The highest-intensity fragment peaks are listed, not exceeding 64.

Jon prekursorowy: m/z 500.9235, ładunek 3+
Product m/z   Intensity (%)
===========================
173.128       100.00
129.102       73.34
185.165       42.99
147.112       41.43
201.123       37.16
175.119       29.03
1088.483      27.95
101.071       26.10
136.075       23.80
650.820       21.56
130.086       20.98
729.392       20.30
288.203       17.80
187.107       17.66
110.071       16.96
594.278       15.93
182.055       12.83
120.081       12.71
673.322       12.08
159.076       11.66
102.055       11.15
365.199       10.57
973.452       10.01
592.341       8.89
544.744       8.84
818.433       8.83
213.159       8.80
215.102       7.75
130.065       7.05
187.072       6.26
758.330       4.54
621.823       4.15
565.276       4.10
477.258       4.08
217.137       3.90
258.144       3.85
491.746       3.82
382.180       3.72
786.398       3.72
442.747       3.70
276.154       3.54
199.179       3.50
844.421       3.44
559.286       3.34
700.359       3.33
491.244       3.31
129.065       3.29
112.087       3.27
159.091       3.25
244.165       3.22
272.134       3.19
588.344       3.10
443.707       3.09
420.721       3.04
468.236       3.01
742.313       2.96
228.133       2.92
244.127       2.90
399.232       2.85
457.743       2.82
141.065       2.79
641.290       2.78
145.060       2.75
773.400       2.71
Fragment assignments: y1 +K 147.11, y2 +E 276.15, y6 729.39, y6²⁺ 365.20, y7 +D 844.42, y8 +E 973.45, y9 +D 1088.48, y9²⁺ 544.74, y10²⁺ +V 594.28, y11²⁺ +L 650.82, y12²⁺ +V 700.36, b2 +TV 201.12, y1-H2O 129.10, y1-NH3 130.09, y2-H2O 258.14, b9-NH3²⁺ 491.75, a2 173.13, internal-DA-CO 159.08, internal-VL-CO 185.17, internal-DA 187.07, internal-VD-CO 187.11, internal-VL 213.16, internal-VD 215.10, immonium E 102.06, immonium R-NH3 112.09
Peptide candidates:
1. TVLVDEDARPEEK (0.99)
Monoisotopic mass: 1499.7468 Da; Cleavages seen: 9 of 12; Protein's organism: Homo sapiens; Residues whose order the peaks leave open: A8-E11

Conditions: The sample material stems from Homo sapiens. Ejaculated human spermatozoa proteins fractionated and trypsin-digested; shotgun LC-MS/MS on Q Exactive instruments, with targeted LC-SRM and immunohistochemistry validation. For digestion, trypsin was used. The fragments were produced by HCD.